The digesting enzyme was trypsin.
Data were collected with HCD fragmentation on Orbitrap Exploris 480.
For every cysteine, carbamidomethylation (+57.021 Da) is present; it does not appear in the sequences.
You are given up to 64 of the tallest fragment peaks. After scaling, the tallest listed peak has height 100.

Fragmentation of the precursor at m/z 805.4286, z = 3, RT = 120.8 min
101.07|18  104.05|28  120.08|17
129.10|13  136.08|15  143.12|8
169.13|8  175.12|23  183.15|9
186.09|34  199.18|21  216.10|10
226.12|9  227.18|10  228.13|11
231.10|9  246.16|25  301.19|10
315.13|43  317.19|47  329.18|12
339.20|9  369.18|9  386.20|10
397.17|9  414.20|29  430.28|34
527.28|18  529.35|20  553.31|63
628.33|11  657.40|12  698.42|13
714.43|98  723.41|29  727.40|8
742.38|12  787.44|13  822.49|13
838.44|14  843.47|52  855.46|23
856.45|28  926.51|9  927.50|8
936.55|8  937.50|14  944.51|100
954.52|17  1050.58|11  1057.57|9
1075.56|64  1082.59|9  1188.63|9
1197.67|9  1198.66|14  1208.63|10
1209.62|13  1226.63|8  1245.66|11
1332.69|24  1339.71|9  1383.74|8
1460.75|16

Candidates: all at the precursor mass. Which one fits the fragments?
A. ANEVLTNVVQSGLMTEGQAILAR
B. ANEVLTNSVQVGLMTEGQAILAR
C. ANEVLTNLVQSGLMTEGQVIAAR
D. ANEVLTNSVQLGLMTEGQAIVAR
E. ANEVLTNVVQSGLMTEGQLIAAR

(C)

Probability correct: 0.99
Fragment ions: 101.07 (imm(Q)), 104.05 (imm(M)), 175.12 (y1), 186.09 (b2), 216.10 (internal-TN), 228.13 (internal-NL), 231.10 (internal-TE), 246.16 (y2), 315.13 (b3), 317.19 (y3), 329.18 (internal-LTN), 386.20 (a4), 397.17 (b4-NH3), 414.20 (b4), 430.28 (y4), 527.28 (b5), 529.35 (y5), 628.33 (b6), 657.40 (y6), 714.43 (y7), 742.38 (b7), 838.44 (b8-NH3), 843.47 (y8), 855.46 (b8), 926.51 (y9-H2O), 927.50 (y9-NH3), 937.50 (b9-NH3), 944.51 (y9), 954.52 (b9), 1050.58 (y20++), 1075.56 (y10), 1082.59 (b10), 1188.63 (y11), 1208.63 (b12-H2O), 1209.62 (b12-NH3), 1226.63 (b12), 1245.66 (y12), 1332.69 (y13), 1339.71 (b13), 1460.75 (y14)